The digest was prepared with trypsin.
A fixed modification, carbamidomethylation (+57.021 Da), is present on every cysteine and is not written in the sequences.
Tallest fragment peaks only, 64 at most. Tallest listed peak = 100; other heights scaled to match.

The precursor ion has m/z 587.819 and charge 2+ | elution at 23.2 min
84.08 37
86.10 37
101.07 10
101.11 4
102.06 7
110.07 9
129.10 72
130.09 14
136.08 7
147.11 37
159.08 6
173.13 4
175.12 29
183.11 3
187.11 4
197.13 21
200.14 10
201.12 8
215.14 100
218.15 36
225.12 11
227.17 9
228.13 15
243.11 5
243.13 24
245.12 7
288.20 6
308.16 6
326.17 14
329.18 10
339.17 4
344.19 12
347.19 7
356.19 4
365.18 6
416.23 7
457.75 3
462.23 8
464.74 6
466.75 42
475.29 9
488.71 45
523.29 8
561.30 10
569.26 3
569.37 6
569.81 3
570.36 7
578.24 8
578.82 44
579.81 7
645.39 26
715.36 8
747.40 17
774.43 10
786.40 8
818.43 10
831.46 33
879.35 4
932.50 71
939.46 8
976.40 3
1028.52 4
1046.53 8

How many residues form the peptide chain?
11 residues in total.

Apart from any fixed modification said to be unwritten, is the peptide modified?
No, there is none to report.

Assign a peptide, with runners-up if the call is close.
EITGEGLKEAK [0.99]

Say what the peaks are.
84.08 imm. K-NH3, 86.10 imm. L/I, 101.11 imm. K, 102.06 a1, 129.10 y1-H2O, 130.09 y1-NH3, 147.11 y1, 159.08 int(TG), 200.14 y2-H2O, 201.12 y2-NH3, 215.14 a2, 218.15 y2, 225.12 b2-H2O, 243.13 b2, 326.17 b3-H2O, 329.18 y3-H2O, 347.19 y3, 416.23 y8++, 457.75 y9-H2O++, 466.75 y9++, 475.29 y4, 523.29 y10++, 569.26 b6-H2O, 570.36 y5-H2O, 578.82 parent-H2O++, 645.39 y6, 774.43 y7, 831.46 y8, 932.50 y9, 939.46 b9-H2O, 1028.52 b10

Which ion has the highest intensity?
Peak m/z 215.14 -> a2: the first 2 residues (EI), charge 1+, minus CO.